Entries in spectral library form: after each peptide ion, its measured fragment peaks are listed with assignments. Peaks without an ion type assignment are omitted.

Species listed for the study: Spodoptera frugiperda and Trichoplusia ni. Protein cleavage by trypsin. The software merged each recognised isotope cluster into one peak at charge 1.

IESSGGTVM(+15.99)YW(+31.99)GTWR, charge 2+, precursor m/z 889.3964
215.139 100 a2
243.134 83 b2
983.437 77 y7-CH4SO
900.400 67 y6
1047.431 53 y7
1297.598 48 y11-CH4SO
1471.661 48 y13-CH4SO
175.119 47 y1
1082.505 45 y8-CH4SO
720.310 41 y5-NH3
519.268 33 y4
1240.577 32 y10-CH4SO
1384.629 27 y12-CH4SO
737.337 25 y5
1183.554 23 y9-CH4SO
1146.503 18 y8
361.199 17 y2
330.167 16 b3
216.098 14 internal GGT
312.155 14 b3-H2O
136.076 13 Imm-Y
1535.662 12 y13
159.092 11 Imm-W
1361.596 10 y11
201.124 10 internal TV
217.082 9 internal ES
1304.576 9 y10
199.072 9 internal ES-H2O
Estimated confidence: 90%

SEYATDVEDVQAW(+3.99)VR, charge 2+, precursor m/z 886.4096
136.076 100 Imm-Y
1006.495 79 y8
217.082 77 b2
1321.640 59 y11
1220.591 54 y10
1105.565 50 y9
762.427 49 y6
159.092 46 Imm-W
380.146 46 b3
877.455 42 y7
175.119 35 y1
1392.678 29 y12
663.365 27 y5
189.087 23 a2
235.108 22 internal YA
535.303 20 y4
451.184 19 b4
207.113 15 internal YA-CO
274.188 11 y2
245.077 11 internal ED
433.172 10 b4-H2O
464.262 10 y3
387.190 9 internal ATDV
Estimated confidence: 90%

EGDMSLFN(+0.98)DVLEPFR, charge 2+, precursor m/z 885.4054
1137.557 100 y9
990.491 83 y8
419.240 82 y3
243.134 66 internal LE
120.081 64 Imm-F
175.119 54 y1
875.464 53 y7
760.436 44 y6
302.096 38 b3
284.088 36 b3-H2O
1250.643 31 y10
215.139 23 internal LE-CO
402.217 18 y3-NH3
1337.663 17 y11
201.123 14 internal SL
661.369 13 y5
502.159 12 b5-H2O
548.284 11 y4
Estimated confidence: 99%

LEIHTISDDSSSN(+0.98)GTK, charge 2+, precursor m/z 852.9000
110.072 100 Imm-H
129.102 92 y1-H2O
305.182 67 y3
1212.522 49 y12
147.113 49 y1
1331.574 45 y13-H2O
998.389 44 y10
420.209 41 y4
243.136 33 b2
1111.478 32 y11
1349.582 31 y13
251.150 28 internal IH
130.086 25 y1-NH3
239.114 25 internal HT
215.139 24 a2
493.278 22 b4
681.304 22 y7
201.123 20 internal IS
576.319 17 b5-H2O
507.244 17 y5
465.283 16 a4
173.128 16 internal IS-CO
594.333 16 b5
Estimated confidence: 99%

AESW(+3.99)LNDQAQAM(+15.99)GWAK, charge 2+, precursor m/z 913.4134
278.113 100 internal SW(+3.99)
201.087 78 b2
461.250 51 y4
218.150 48 y2
1171.548 47 y11-CH4SO
173.092 42 a2
147.113 34 y1
679.324 34 y6
1235.546 33 y11
129.102 32 y1-H2O
878.418 31 y8
615.326 30 y6-CH4SO
544.287 27 y5-CH4SO
814.418 26 y8-CH4SO
608.287 26 y5
1057.505 22 y10-CH4SO
288.119 21 b3
1121.504 21 y10
1284.634 20 y12-CH4SO
807.380 18 y7
130.086 18 y1-NH3
478.193 15 b4
391.197 15 internal SW(+3.99)L
Estimated confidence: 90%

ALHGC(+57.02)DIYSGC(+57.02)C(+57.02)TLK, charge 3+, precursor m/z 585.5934
136.076 100 Imm-Y
215.139 69 internal TL
654.266 49 b6
825.359 35 y7
147.113 20 y1
767.350 20 b7
110.072 19 Imm-H
470.145 19 internal HGC(+57.02)D
129.103 17 y1-H2O
322.188 15 b3
738.328 13 y6
157.134 13 a2
739.356 12 a7
130.087 10 y1-NH3
133.043 9 Imm-C(cam)
988.422 9 y8
521.277 8 y4
308.124 8 internal YSG
681.308 6 y5
Estimated confidence: 99%